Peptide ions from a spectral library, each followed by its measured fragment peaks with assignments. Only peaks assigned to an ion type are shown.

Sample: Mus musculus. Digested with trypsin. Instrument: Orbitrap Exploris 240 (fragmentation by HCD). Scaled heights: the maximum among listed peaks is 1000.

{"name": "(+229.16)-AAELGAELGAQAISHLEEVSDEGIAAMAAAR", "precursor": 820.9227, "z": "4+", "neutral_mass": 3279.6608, "ms2": [[110.071, 151, "imm. H"], [143.118, 56, "LG-CO internal"], [158.092, 45, "y1-NH3"], [171.112, 48, "LG internal"], [175.071, 30, "SD-CO internal"], [175.119, 178, "y1"], [187.071, 37, "EG internal"], [200.103, 36, "AQ internal"], [201.087, 41, "AE internal"], [203.066, 99, "SD internal"], [203.084, 31, "AM internal"], [225.098, 40, "SH internal"], [229.129, 60, "y2-NH3"], [230.170, 36, "cleaved tag"], [242.149, 34, "LGA internal"], [245.076, 64, "DE internal"], [246.156, 68, "y2"], [257.124, 40, "GAQ internal"], [258.108, 28, "GAE internal"], [274.122, 53, "AAM internal"], [300.166, 43, "y3-NH3"], [301.207, 35, "b1"], [302.098, 61, "DEG internal"], [317.193, 94, "y3"], [328.161, 32, "GAQA internal"], [332.108, 47, "SDE internal"], [338.182, 54, "ISH internal"], [345.159, 59, "AAMA internal"], [372.244, 36, "b2"], [388.230, 159, "y4"], [389.130, 42, "SDEG internal"], [467.224, 46, "SHLE internal"], [501.286, 165, "b3"], [509.235, 43, "HLEE internal"], [519.270, 305, "y5"], [590.307, 523, "y6"], [614.370, 149, "b4"], [661.344, 1000, "y7"], [671.391, 265, "b5"], [714.434, 33, "a6"], [742.429, 309, "b6"], [774.428, 152, "y8"], [815.940, 113, "b15-H2O++"], [824.944, 107, "b15++"], [831.449, 419, "y9"], [843.477, 51, "a7"], [871.471, 650, "b7"], [881.487, 144, "b16++"], [942.482, 37, "y10-H2O"], [946.008, 345, "b17++"], [960.492, 140, "y10"], [984.556, 120, "b8"], [1001.527, 29, "b18-H2O++"], [1002.026, 40, "b18-NH3++"], [1010.530, 596, "b18++"], [1041.577, 90, "b9"], [1060.063, 170, "b19++"], [1075.519, 110, "y11"], [1094.574, 34, "b20-H2O++"], [1103.582, 39, "b20++"], [1112.614, 114, "b10"], [1152.088, 32, "b21-H2O++"], [1161.093, 135, "b21++"], [1162.547, 153, "y12"], [1225.611, 40, "b22++"], [1240.677, 64, "b11"], [1245.119, 31, "b23-H2O++"], [1254.126, 187, "b23++"], [1261.615, 35, "y13"], [1311.710, 85, "b12"], [1390.661, 27, "y14"], [1424.794, 106, "b13"], [1493.815, 28, "b14-H2O"], [1511.825, 66, "b14"], [1519.702, 42, "y15"]]}
Confidence: 99%

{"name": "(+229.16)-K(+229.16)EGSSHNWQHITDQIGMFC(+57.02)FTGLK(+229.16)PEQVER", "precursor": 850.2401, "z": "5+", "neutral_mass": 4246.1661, "ms2": [[110.071, 1000, "imm. H"], [120.080, 172, "imm. F"], [159.091, 91, "imm. W"], [175.118, 228, "y1"], [223.155, 99, "HI-CO internal"], [230.169, 177, "cleaved tag"], [251.150, 76, "HI internal"], [345.140, 63, "TDQ internal"], [400.223, 211, "b7+++"], [462.250, 148, "b8+++"], [474.280, 68, "b5++"], [504.936, 322, "b9+++"], [531.288, 89, "y4"], [542.810, 267, "b6++"], [550.622, 633, "b10+++"], [588.317, 177, "b11+++"], [599.832, 566, "b7++"], [621.999, 96, "b12+++"], [642.876, 100, "y9++"], [692.871, 365, "b8++"], [703.028, 331, "b14+++"], [740.721, 64, "b15+++"], [748.388, 98, "b9-NH3++"], [756.900, 927, "b9++"], [759.729, 168, "b16+++"], [766.934, 129, "y11++"], [825.430, 200, "b10++"], [846.842, 79, "prec-NH3^5"], [846.949, 216, "y12++"], [847.036, 85, "prec-NH3^5 13C"], [847.235, 89, "prec-NH3^5 13C2"], [847.448, 248, "y12++ 13C"], [881.974, 57, "b11++"], [920.483, 213, "y13++"], [920.984, 278, "y13++ 13C"], [986.004, 105, "y14++"], [986.505, 144, "y14++ 13C"], [990.008, 110, "b13++"], [1014.513, 617, "y15++"], [1054.037, 62, "b14++"], [1071.055, 201, "y16++"], [1114.641, 83, "y7"], [1126.573, 141, "y17-NH3++"], [1135.086, 151, "y17++"], [1192.599, 135, "y18++"], [1234.615, 61, "y19-NH3++"], [1243.122, 397, "y19++"], [1284.746, 103, "y9"], [1299.664, 114, "y20++"], [1385.798, 73, "y10"], [1692.891, 56, "y12"]]}
Confidence: 99%

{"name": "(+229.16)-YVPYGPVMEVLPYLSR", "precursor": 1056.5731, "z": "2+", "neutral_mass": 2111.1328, "ms2": [[136.076, 178, "imm. Y"], [155.081, 30, "GP internal"], [169.133, 36, "VP-CO internal"], [175.119, 164, "y1"], [197.128, 52, "VP internal"], [230.170, 485, "cleaved tag"], [233.128, 107, "PY-CO internal"], [254.150, 24, "GPV internal"], [261.123, 78, "PY internal"], [318.145, 47, "PYG internal"], [365.238, 260, "a1"], [374.207, 47, "LPY internal"], [393.233, 1000, "b1"], [457.212, 27, "PVME internal"], [464.307, 273, "a2"], [492.302, 570, "b2"], [514.265, 45, "PYGPV internal"], [556.281, 45, "PVMEV internal"], [618.325, 52, "y5-NH3"], [635.350, 167, "y5"], [724.424, 39, "a4"], [748.434, 86, "y6"], [752.411, 111, "b4"], [809.443, 187, "b5"], [847.502, 90, "y7"], [976.548, 57, "y8"], [1005.557, 46, "b7"], [1107.587, 72, "y9"], [1136.600, 26, "b8"], [1206.660, 25, "y10"], [1265.651, 59, "b9"], [1303.704, 171, "y11"], [1360.730, 157, "y12"], [1364.714, 39, "b10"], [1523.793, 81, "y13"], [1602.822, 40, "y14-H2O"], [1620.845, 797, "y14"], [1719.916, 90, "y15"]]}
Confidence: 99%

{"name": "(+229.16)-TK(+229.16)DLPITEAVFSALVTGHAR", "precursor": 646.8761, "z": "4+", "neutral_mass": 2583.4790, "ms2": [[110.071, 418, "imm. H"], [120.081, 861, "imm. F"], [141.066, 40, "SA-H2O internal"], [159.077, 41, "SA internal"], [175.119, 79, "y1"], [185.128, 31, "AL internal"], [201.123, 37, "VT internal"], [230.170, 428, "cleaved tag"], [302.134, 38, "TEA internal"], [320.680, 43, "y6++"], [383.213, 32, "y3"], [402.255, 202, "b3++"], [440.236, 141, "y4"], [458.797, 311, "b4++"], [507.325, 59, "b5++"], [524.257, 34, "y5-NH3"], [541.284, 314, "y5"], [563.865, 427, "b6++"], [605.384, 244, "b7-H2O++"], [614.387, 185, "b7++"], [640.352, 357, "y6"], [669.905, 135, "b8-H2O++"], [678.910, 860, "b8++"], [714.429, 1000, "b9++"], [753.437, 172, "y7"], [763.962, 280, "b10++"], [803.507, 88, "b3"], [824.473, 135, "y8"], [872.009, 66, "b12-H2O++"], [907.525, 32, "b13-H2O++"], [911.506, 286, "y9"], [916.587, 42, "b4"], [1058.572, 178, "y10"], [1157.645, 51, "y11"]]}
Confidence: 99%

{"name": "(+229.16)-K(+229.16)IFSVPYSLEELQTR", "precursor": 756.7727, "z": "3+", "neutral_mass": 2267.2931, "ms2": [[120.081, 326, "imm. F"], [136.075, 181, "imm. Y"], [175.119, 199, "y1"], [230.169, 483, "cleaved tag"], [294.217, 114, "b1++"], [348.154, 86, "PYS internal"], [350.759, 150, "b2++"], [424.293, 373, "b3++"], [458.804, 96, "b4-H2O++"], [467.809, 1000, "b4++"], [508.340, 68, "b5-H2O++"], [517.308, 155, "y4"], [517.343, 461, "b5++"], [565.869, 39, "b6++"], [587.428, 104, "b1"], [646.351, 117, "y5"], [647.401, 65, "b7++"], [647.903, 73, "b7++ 13C"], [681.913, 59, "b8-H2O++"], [690.916, 69, "b8++"], [691.417, 75, "b8++ 13C"], [700.511, 73, "b2"], [719.323, 44, "PYSLEE internal"], [775.393, 152, "y6"], [811.980, 41, "b10++"], [812.478, 52, "b10++ 13C"], [847.578, 75, "b3"], [876.498, 42, "b11++"], [888.478, 122, "y7"], [906.615, 61, "a4"], [916.602, 61, "b4-H2O"], [934.611, 268, "b4"], [975.509, 393, "y8"], [1005.684, 89, "a5"], [1033.678, 122, "b5"], [1138.574, 273, "y9"], [1217.618, 55, "y10-H2O"], [1218.599, 69, "y10-NH3"], [1235.625, 714, "y10"], [1334.691, 37, "y11"], [1335.692, 38, "y11 13C"], [1421.718, 66, "y12"], [1568.790, 54, "y13"]]}
Confidence: 99%

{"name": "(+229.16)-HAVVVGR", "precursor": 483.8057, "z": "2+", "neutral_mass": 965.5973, "ms2": [[110.071, 1000, "imm. H"], [112.087, 185, "imm. R-NH3"], [157.108, 63, "y1-H2O"], [158.092, 185, "y1-NH3"], [175.119, 788, "y1"], [215.114, 85, "y2-NH3"], [230.170, 890, "cleaved tag"], [232.141, 57, "y2"], [314.183, 76, "y3-NH3"], [339.234, 84, "a1"], [367.229, 233, "b1"], [438.266, 225, "b2"], [509.343, 57, "a3"], [529.345, 63, "y5"], [537.334, 373, "b3"], [600.382, 349, "y6"], [636.401, 247, "b4"], [735.472, 84, "b5"], [792.498, 43, "b6"]]}
Confidence: 99%